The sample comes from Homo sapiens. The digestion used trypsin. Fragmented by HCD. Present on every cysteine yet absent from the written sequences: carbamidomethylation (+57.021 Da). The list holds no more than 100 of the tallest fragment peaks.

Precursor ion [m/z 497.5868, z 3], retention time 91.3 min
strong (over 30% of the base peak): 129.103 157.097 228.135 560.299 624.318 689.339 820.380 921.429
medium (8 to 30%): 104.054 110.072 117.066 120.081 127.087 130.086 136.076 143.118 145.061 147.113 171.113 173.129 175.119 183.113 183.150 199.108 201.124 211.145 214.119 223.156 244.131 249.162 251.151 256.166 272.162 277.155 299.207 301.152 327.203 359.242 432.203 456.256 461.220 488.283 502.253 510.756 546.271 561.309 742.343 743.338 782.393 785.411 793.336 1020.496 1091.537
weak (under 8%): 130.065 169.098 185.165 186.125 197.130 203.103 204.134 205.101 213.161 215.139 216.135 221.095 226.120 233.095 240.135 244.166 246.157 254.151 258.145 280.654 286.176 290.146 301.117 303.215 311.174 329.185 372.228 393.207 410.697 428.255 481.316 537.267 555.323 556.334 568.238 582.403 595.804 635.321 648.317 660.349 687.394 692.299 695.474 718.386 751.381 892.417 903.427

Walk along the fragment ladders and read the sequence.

Precursor at m/z 497.5868 and 3+, hence neutral mass 1489.739 Da.

The y-ion series, read from the C-terminus, with a start of 19.018 (water plus a proton):
y1 147.113: +128.095 = K
y2 303.215: +156.102 = R
y4 560.299: +257.084 = a gap consistent with C(+57.02) + P, or E + Q
y5 689.339: +129.040 = E
y6 820.380: +131.041 = M
y7 921.429: +101.049 = T
y8 1020.496: +99.067 = V
y9 1091.537: +71.041 = A
Gap from the last y ion to MH+: 399.21 = a gap that this step does not resolve

b ions in order from the N-terminus, measured from a proton (1.007):
b2 145.061: +144.054 = a gap consistent with G + S
b3 244.131: +99.070 = V
b4 301.152: +57.021 = G

b 301.152 plus y 1091.537 differs from the neutral mass plus two protons by 99.06 = V

Partial sequence: [gap 144.054]VGVAVTME[gap 257.084]RK.

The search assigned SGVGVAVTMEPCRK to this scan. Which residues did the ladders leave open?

SG weighs 144.053, for the gap of 144.054.
PC(+57.02) weighs 257.083, for the gap of 257.084.
Whole peptide: calculated 1489.738 Da, measured 1489.739.

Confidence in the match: high, 99%
Annotated peaks: 147.113 = y1 | 303.215 = y2 | 560.299 = y4 | 280.654 = y4++ | 689.339 = y5 | 820.380 = y6 | 410.697 = y6++ | 921.429 = y7 | 461.220 = y7++ | 1020.496 = y8 | 510.756 = y8++ | 1091.537 = y9 | 546.271 = y9++ | 595.804 = y10++ | 624.318 = y11++ | 145.061 = b2 | 244.131 = b3 | 301.152 = b4 | 129.103 = y1-H2O | 130.086 = y1-NH3 | 903.427 = y7-H2O | 537.267 = y9-H2O++ | 226.120 = b3-H2O | 117.066 = a2 | 216.135 = a3 | 143.118 = int. VA-CO | 157.097 = int. GV | 171.113 = int. VA | 173.129 = int. VT-CO | 183.113 = int. VT-H2O | 201.124 = int. VT | 205.101 = int. TM-CO | 214.119 = int. GVG | 228.135 = int. GVA | 233.095 = int. TM | 254.151 = int. AVT-H2O | 256.166 = int. VGV | 272.162 = int. AVT | 327.203 = int. VGVA | 104.054 = immonium M